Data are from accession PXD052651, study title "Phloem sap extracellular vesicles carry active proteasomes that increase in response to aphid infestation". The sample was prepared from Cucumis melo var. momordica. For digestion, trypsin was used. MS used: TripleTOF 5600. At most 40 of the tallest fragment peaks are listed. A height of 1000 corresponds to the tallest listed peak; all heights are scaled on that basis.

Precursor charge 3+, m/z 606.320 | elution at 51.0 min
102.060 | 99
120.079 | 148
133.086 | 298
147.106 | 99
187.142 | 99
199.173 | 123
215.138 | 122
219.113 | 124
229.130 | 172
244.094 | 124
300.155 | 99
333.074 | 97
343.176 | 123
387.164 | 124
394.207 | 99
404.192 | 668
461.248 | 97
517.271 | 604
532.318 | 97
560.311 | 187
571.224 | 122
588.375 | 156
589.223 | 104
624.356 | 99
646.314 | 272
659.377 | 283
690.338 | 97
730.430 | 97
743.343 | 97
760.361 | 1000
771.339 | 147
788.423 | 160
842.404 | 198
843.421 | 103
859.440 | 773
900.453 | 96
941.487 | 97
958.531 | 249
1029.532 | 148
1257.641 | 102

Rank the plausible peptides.
FALEVVEAVVNEIGGDR
Chance of being right: 0.99

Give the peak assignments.
120.079: immonium F, 219.113: b2+, 244.094: internal NE, 300.155: internal VEA, 387.164: y4-NH3+, 404.192: y4+, 461.248: b4+, 517.271: y5+, 560.311: b5+, 646.314: y6+, 659.377: b6+, 743.343: y7-NH3+, 760.361: y7+, 788.423: b7+, 842.404: y8-NH3+, 859.440: b8+, 941.487: y9-NH3+, 958.531: b9+, 1029.532: y10+, 1257.641: y12+

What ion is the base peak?
It is y7+ at m/z 760.361: the last 7 residues (NEIGGDR), charge 1+.

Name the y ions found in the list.
y4, y5, y6, y7, y10 and y12.

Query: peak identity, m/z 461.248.
The identity of the m/z 461.248 peak is b4+: the first 4 residues (FALE), charge 1+.